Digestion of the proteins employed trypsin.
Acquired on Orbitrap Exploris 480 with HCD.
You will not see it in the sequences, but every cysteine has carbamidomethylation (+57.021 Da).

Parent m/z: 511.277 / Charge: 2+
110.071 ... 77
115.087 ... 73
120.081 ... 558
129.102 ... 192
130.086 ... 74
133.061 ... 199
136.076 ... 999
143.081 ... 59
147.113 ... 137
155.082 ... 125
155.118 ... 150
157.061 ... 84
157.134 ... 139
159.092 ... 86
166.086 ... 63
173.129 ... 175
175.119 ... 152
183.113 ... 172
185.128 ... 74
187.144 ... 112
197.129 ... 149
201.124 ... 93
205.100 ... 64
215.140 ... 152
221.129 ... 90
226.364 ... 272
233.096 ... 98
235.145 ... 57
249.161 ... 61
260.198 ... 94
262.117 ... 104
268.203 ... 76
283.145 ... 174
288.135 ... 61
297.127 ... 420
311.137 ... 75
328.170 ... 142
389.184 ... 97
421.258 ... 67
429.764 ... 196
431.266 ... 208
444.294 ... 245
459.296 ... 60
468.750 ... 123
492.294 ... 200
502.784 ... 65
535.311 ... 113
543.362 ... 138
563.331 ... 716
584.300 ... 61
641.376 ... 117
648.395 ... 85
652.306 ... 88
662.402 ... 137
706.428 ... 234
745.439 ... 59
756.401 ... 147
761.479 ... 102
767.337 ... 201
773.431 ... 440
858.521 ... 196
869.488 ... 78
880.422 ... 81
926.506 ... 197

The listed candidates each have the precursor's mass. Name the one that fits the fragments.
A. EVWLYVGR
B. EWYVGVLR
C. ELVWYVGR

It's B: EWYVGVLR.

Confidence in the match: 98%
Annotation: 136.076 [immonium Y], 159.092 [immonium W], 175.119 [y1], 288.135 [a2], 444.294 [y4], 543.362 [y5], 706.428 [y6]